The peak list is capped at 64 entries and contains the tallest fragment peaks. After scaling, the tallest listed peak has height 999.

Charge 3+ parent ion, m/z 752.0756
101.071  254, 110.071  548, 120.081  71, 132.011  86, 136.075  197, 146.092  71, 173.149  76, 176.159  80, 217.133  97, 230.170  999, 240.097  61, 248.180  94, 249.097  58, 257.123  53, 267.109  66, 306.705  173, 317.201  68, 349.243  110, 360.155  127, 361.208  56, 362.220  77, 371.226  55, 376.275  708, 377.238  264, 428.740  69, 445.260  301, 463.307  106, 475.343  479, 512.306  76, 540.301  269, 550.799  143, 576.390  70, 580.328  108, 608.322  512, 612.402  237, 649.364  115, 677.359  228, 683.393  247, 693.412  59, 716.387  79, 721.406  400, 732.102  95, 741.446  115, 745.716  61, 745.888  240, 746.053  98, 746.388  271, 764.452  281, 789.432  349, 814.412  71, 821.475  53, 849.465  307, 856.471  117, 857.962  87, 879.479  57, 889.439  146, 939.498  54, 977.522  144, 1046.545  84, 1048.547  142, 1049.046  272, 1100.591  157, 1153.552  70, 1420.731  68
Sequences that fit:
#1 [+229.1629]-FYHPDK[+229.1629]EDGMLSK[+229.1629] | very strong
Elemental formula: C94[13C]12H163N20[15N]3O28S; Monoisotopic mass: 2253.2072 Da; Intensity explained: 49%; Source protein: Complement C3 (C3, Q2UVX4); Protein positions: 1490-1502; Organism: Bos taurus; Measured neutral mass: 2253.205 Da
What each peak is:
imm(H)	110.071
imm(F)	120.081
imm(Y)	136.075
intact tag	230.170
a(1)	349.243
y(1)	376.275
b(1)	377.238
y(2)	463.307
a(2)	512.306
b(2)	540.301
y(3)	576.390
a(3)	649.364
b(3)	677.359
y(8)²⁺	683.393
b(8)²⁺	745.888
b(8)²⁺ 13C	746.388
y(5)	764.452
y(10)²⁺	789.432
PDK[+229.1629]ED internal	814.412
y(11)²⁺	857.962
y(6)	879.479
b(5)	889.439
y(12)²⁺	939.498

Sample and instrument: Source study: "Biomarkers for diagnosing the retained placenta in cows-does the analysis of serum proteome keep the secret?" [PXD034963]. The sample was taken from Bos taurus. Conditions of this sample: material: serum; time: 12-24 h after calving; mixed groups: retained placenta and physiologic puerperium samples plus pooled internal standard. Digestion: trypsin. MS instrument: Q Exactive.